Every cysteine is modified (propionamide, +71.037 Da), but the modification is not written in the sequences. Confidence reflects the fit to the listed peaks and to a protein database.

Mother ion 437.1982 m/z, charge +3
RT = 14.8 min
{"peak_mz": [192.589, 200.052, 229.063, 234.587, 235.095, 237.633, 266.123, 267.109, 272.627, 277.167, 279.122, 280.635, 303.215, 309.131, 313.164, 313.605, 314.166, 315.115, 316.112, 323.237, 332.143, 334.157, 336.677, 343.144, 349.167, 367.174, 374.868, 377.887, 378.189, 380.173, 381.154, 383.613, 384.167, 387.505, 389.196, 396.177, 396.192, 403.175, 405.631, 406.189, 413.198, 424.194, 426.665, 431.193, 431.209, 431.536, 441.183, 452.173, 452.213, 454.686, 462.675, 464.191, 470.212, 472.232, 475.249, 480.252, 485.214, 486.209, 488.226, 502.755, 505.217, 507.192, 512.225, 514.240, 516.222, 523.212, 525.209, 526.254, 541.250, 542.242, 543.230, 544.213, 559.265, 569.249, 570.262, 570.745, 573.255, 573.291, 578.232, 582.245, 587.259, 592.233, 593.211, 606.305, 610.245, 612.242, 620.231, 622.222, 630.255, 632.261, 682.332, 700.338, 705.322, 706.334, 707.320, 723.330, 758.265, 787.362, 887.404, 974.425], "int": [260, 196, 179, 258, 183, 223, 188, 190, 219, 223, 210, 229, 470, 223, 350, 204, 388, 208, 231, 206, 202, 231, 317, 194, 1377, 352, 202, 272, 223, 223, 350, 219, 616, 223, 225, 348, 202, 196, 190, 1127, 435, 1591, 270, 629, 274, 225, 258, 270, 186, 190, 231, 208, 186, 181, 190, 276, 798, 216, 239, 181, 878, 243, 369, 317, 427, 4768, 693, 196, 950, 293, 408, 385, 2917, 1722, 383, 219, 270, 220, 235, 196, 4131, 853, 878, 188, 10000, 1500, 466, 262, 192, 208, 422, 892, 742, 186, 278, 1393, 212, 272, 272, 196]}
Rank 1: AGHTGYLSCCR (prob. 99%)
PTMs: only the fixed ones; Chemical formula: C53H84N18O17S2; Precursor error: +1.9 ppm; Intensity explained: 58%; Backbone bonds with an ion: 7 of 10; From protein: Guanine nucleotide-binding protein G(I)/G(S)/G(T) subunit beta-1 (GNB1, P62873); Protein positions: 140-150; Measured neutral mass: 1308.573 Da; Specificity: one end was not made by the enzyme; Residues whose order the peaks leave open: A1-H3, C10-R11
Annotated peaks: y2 (349.167), y3 (523.212), y4 (610.245), y5 (723.330), b3 (266.123), b4 (367.174), b5 (424.194), b6 (587.259), b7 (700.338), y2-17 (332.143), y4-18 (592.233), y4-17 (593.211), y5-18 (705.322), b5-18 (406.189), b6-18 (569.249), b7-18 (682.332), a6 (559.265), parent-18^3 (431.193)

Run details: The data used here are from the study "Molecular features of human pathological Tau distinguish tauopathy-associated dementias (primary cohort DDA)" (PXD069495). In terms of species, the sample is from Homo sapiens. Sample conditions: material: cerebral cortex; clinical group: chronic traumatic encephalopathy; extract: sarkosyl-insoluble fraction. For digestion, trypsin was used. Spectra from timsTOF Pro.